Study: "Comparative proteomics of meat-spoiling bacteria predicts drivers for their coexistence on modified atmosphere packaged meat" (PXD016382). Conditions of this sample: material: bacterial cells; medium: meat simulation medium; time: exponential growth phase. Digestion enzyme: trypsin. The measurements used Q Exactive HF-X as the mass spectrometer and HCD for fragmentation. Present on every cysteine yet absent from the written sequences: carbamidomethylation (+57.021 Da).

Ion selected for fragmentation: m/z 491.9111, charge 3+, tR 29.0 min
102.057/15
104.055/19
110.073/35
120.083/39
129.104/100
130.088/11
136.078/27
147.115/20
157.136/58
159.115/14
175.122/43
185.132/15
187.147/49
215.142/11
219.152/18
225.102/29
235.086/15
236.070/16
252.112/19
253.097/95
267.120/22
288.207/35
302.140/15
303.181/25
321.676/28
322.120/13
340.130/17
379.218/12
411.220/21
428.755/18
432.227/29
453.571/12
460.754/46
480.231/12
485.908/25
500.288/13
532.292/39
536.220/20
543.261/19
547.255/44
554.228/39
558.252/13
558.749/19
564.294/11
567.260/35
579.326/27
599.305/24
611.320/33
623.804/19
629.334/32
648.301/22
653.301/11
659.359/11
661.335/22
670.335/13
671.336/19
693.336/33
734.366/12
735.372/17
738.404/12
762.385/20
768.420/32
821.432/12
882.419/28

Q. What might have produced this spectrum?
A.
#1 DHSVDVKEM[Oxidation]EIR	very high

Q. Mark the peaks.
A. 175.122 = y1 | 288.207 = y2 | 564.294 = y4 | 693.336 = y5 | 821.432 = y6 | 411.220 = y6++ | 460.754 = y7++ | 611.320 = y10++ | 453.571 = y11+++ | 253.097 = b2 | 340.130 = b3 | 554.228 = b5 | 653.301 = b6 | 500.288 = y4-CH4SO | 629.334 = y5-CH4SO | 379.218 = y6-CH4SO++ | 428.755 = y7-CH4SO++ | 671.336 = y11-NH3++ | 235.086 = b2-H2O | 322.120 = b3-H2O | 536.220 = b5-H2O | 225.102 = a2 | 485.908 = parent-H2O+++ | 302.140 = int(SVD) | 102.057 = immonium E | 104.055 = immonium M | 110.073 = immonium H